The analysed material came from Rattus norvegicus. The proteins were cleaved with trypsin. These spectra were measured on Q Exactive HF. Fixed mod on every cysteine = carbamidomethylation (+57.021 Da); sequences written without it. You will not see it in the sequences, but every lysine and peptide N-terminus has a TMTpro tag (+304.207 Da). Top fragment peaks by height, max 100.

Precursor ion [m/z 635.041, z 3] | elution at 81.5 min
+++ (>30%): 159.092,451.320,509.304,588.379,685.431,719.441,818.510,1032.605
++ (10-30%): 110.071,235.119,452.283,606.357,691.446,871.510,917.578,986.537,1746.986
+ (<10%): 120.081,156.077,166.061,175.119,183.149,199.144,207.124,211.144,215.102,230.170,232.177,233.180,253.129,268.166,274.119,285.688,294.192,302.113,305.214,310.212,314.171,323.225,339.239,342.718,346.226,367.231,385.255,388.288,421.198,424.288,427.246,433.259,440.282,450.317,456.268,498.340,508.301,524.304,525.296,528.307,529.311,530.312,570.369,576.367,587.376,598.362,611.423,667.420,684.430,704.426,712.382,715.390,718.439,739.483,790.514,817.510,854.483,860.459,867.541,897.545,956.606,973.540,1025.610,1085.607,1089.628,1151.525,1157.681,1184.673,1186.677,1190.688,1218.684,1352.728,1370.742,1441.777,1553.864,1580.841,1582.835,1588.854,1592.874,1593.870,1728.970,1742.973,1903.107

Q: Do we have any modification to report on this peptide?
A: No, nothing to report.

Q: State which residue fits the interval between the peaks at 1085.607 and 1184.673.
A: The residue matching the gap of 99.066 is valine (V), residue mass 99.068.

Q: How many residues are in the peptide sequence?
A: Residues: 11.

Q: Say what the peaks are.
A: y3 = 685.431; y2 = 588.379; b4 = 719.441; b7 = 1032.605; W immonium = 159.092; y1 = 451.320; b5 = 818.510; b2 = 509.304; b1 = 452.283; b3 = 606.357; a4 = 691.446; y5 = 986.537; b6 = 917.578; internal-PH = 235.119; y4 = 871.510; H immonium = 110.071; cleaved tag = 305.214; a5 = 790.514; y6 = 1085.607; precursor = 1903.107; b8 = 1218.684; y4-NH3 = 854.483; a8 = 1190.688; y3-H2O = 667.420; a1 = 424.288; internal-PH-CO = 207.124; internal-VVD = 314.171; F immonium = 120.081; internal-GPL = 268.166; internal-DW-CO = 274.119; y8 3+ = 433.259; internal-PL = 211.144; internal-PL-CO = 183.149; internal-GPLV = 367.231; y2-H2O = 570.369; internal-DW = 302.113; internal-PLVVD = 524.304; internal-WPH = 421.198; y7 = 1184.673; internal-VD = 215.102; internal-VV = 199.144; internal-PLV = 310.212

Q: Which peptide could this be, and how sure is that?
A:
1. FGPLVVDWPHK (confidence 0.99)